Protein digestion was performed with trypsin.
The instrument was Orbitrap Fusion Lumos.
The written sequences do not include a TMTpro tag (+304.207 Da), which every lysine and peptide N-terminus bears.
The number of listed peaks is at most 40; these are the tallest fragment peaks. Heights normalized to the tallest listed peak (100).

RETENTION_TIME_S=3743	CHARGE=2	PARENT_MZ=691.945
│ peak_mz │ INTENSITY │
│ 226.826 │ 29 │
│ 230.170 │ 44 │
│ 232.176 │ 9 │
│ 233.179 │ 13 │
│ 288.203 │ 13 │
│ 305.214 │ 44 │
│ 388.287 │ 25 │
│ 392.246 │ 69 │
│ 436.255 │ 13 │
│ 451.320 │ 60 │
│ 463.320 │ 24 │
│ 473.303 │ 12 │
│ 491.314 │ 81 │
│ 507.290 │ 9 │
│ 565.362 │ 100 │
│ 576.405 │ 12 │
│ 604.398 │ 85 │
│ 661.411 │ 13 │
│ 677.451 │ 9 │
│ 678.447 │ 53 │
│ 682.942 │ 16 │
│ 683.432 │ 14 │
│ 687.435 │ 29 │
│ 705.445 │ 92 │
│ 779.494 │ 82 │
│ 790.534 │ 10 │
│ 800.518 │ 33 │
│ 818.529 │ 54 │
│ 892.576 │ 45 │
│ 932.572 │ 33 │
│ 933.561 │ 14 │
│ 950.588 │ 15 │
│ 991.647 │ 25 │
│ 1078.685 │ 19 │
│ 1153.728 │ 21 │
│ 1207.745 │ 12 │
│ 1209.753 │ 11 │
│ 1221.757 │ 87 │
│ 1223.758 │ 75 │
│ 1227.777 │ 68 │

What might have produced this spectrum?
SVLTINK (high)

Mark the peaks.
305.21 [intact tag], 392.25 [b1], 451.32 [y1], 463.32 [a2], 473.30 [b2-H2O], 491.31 [b2], 565.36 [y2], 576.41 [a3], 604.40 [b3], 677.45 [a4], 678.45 [y3], 682.94 [parent-H2O 2+], 683.43 [parent-NH3 2+], 687.44 [b4-H2O], 705.45 [b4], 779.49 [y4], 790.53 [a5], 800.52 [b5-H2O], 818.53 [b5], 892.58 [y5], 932.57 [b6], 991.65 [y6]

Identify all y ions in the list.
y1, y2, y3, y4, y5 and y6.